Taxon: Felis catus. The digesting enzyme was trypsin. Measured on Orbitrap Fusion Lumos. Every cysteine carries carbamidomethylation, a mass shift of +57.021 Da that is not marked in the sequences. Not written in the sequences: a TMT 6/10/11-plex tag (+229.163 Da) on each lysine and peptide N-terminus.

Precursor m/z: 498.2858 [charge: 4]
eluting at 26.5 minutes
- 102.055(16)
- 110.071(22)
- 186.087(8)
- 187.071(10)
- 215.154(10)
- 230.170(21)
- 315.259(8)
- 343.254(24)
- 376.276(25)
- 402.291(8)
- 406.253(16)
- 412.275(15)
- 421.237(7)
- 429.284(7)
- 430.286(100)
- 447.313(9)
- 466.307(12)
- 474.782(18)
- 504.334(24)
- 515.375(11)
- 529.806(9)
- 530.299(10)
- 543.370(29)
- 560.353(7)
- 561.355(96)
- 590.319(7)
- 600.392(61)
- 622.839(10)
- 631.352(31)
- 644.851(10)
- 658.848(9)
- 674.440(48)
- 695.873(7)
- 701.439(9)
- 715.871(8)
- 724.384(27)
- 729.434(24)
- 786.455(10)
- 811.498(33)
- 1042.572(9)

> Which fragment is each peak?
102.055  immonium E
110.071  immonium H
186.087  internal GQ
187.071  internal GE
230.170  whole tag
315.259  a1
343.254  b1
376.276  y1
402.291  a2
406.253  y6^2
412.275  b2-H2O
421.237  y10^3
430.286  b2
447.313  y2
474.782  y7^2
504.334  y3
515.375  a3
530.299  y8-NH3^2
543.370  b3
561.355  y4
590.319  b9^2
600.392  b4
622.839  y10-NH3^2
631.352  y10^2
658.848  b10^2
674.440  y5
695.873  y11^2
701.439  a5
715.871  y12-NH3^2
724.384  y12^2
729.434  b5
786.455  b6
811.498  y6
1042.572  b8

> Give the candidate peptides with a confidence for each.
LSIGEGQQHHLGGAK [99%]

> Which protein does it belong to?
Fibrinogen C-terminal domain-containing protein (FGG, A0ABI7YZQ5), residues 429 to 443.

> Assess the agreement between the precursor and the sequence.
Expected m/z 498.2863; deviation -1.0 ppm.

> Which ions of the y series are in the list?
y1, y2, y3, y4, y5, y6, y7, y10, y11 and y12.